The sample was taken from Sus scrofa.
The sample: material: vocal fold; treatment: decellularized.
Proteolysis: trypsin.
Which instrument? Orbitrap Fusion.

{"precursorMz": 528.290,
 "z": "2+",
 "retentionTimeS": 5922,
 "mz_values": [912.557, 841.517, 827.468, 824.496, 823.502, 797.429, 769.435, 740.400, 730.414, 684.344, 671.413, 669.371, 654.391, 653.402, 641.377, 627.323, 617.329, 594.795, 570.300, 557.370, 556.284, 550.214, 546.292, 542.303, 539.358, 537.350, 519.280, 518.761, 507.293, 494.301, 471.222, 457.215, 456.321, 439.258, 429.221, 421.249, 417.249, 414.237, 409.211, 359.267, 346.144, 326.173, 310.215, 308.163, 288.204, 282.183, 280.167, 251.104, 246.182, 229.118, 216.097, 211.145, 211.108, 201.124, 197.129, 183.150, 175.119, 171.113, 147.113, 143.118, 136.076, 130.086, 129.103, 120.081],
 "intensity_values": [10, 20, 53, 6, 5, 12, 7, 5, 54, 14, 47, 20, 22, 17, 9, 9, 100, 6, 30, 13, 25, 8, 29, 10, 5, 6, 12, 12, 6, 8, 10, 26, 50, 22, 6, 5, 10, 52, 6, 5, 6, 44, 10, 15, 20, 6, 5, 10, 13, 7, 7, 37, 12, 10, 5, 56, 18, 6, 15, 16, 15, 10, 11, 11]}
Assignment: (+27.99)-LSPLAEELR - fair; alternatively LS(+27.99)PLAEELR - speculative
Peak labels (first sequence): y5 (617.329) | int PL-CO (183.150) | y6 (730.414) | y7 (827.468) | y7++ (414.237) | b3 (326.173) | int PL (211.145) | y4 (546.292) | b4 (439.258) | y2 (288.204) | y1 (175.119) | b3-H2O (308.163) | b2-H2O (211.108) | y3 (417.249) | a2 (201.124) | b2 (229.118) | int PLA (282.183) | b4-H2O (421.249)